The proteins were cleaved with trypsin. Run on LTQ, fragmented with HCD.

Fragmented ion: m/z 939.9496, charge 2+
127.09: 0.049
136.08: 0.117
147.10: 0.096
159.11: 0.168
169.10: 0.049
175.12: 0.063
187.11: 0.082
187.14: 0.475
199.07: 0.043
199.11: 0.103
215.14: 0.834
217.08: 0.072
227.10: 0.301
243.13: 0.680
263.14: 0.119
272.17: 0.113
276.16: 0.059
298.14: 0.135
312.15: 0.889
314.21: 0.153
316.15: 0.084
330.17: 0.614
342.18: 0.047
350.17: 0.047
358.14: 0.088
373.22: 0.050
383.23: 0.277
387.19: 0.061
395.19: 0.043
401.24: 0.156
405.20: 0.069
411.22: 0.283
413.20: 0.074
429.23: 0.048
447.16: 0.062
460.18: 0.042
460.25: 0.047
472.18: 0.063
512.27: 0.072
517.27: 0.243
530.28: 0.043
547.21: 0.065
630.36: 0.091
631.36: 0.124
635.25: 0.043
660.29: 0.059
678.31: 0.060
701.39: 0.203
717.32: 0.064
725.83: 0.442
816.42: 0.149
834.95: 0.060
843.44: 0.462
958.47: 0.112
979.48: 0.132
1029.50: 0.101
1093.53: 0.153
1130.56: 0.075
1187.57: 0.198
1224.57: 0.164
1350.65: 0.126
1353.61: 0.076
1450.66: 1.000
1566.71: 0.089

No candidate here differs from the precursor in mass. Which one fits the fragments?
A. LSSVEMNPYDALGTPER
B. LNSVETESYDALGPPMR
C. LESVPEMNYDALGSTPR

Answer: C
A count of matched b and y ions gives 1 for A, 1 for B and 17 for C.

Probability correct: 0.99
Fragment annotation:
y13 1450.66
b3-H2O 312.15
a2 215.14
b2 243.13
b3 330.17
y13^2 725.83
int(PE) 227.10
b4-H2O 411.22
y5 517.27
y7 701.39
int(SV-CO) 159.11
y11 1224.57
a4 401.24
y10 1093.53
y8 816.42
int(ESV-H2O) 298.14
y9 979.48
imm(Y) 136.08
y2 272.17
int(TP) 199.11
y6 630.36
int(PEM) 358.14
int(ESV) 316.15
int(SV) 187.11
y12 1353.61
int(ESVP) 413.20
int(ES) 217.08
y13-NH3^2 717.32
int(PEMN) 472.18
y1 175.12
y3 373.22
int(SV-H2O) 169.10
b4 429.23
y4 460.25
int(PEMNY) 635.25
int(ES-H2O) 199.07